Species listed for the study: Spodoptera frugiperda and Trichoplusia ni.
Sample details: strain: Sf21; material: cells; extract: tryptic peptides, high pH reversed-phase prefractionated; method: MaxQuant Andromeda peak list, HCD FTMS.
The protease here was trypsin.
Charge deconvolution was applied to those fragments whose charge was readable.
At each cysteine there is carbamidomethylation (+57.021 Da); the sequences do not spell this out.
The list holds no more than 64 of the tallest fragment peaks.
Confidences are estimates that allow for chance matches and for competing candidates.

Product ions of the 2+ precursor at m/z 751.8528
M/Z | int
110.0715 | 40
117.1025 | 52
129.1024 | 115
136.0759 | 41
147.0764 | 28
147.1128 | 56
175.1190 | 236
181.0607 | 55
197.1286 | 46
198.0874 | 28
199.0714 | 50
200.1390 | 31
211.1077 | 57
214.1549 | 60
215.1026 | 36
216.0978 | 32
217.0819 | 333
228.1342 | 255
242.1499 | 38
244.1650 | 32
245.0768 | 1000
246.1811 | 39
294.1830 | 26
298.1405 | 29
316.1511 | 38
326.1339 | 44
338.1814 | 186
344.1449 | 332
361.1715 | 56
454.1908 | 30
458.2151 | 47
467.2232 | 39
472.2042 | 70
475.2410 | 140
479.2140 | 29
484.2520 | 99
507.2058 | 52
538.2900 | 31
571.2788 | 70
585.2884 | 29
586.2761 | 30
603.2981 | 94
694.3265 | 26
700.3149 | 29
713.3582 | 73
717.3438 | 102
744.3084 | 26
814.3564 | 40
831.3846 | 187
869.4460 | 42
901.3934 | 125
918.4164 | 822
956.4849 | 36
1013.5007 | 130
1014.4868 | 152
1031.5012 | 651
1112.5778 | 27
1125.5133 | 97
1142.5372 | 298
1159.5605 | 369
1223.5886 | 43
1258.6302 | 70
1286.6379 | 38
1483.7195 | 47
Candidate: DEVQLSNNQHYR
Confidence: 99%
Mods: none | Chemical formula: C62H95N21O23 | Calculated monoisotopic mass: 1501.6910 Da | Cleavages seen: 10 of 11 | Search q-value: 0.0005 | Measured neutral mass: 1501.691 Da
Fragment ions:
- imm H, 110.07
- imm Y, 136.08
- y1, 175.12
- VQ-CO internal, 200.14
- QL-CO internal, 214.15
- a2, 217.08
- VQ internal, 228.13
- QL internal, 242.15
- b2, 245.08
- a3, 316.15
- b3-H2O, 326.13
- y2, 338.18
- b3, 344.14
- b4-H2O, 454.19
- y3-NH3, 458.22
- b4, 472.20
- y3, 475.24
- y9-H2O++, 571.28
- b5, 585.29
- y4-NH3, 586.28
- y4, 603.30
- y5-NH3, 700.31
- y5, 717.34
- y6-NH3, 814.36
- y6, 831.38
- y7-NH3, 901.39
- y7, 918.42
- y8, 1031.50
- y9-NH3, 1142.54
- y9, 1159.56
- y10, 1258.63